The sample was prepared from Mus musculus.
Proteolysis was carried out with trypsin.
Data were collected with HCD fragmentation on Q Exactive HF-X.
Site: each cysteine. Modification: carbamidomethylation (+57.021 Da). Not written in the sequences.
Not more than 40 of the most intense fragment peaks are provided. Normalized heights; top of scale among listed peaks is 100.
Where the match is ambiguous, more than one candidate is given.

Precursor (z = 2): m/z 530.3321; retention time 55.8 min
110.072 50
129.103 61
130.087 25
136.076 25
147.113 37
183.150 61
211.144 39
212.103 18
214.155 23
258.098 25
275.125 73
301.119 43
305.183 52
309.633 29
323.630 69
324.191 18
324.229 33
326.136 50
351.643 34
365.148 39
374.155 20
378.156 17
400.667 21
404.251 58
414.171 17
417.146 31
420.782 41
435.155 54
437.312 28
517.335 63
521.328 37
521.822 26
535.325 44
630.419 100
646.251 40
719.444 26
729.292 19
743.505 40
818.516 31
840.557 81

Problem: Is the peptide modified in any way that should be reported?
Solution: None to report.

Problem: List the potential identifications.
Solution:
- QLVALPYKK, probability 99%

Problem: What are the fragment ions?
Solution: 129.103 -> y1-H2O; 535.325 -> y4; 147.113 -> y1; 521.328 -> prec-H2O++; 818.516 -> y7; 521.822 -> prec-NH3++; 719.444 -> y6; 130.087 -> y1-NH3; 136.076 -> Imm-Y; 214.155 -> a2; 324.191 -> b3-NH3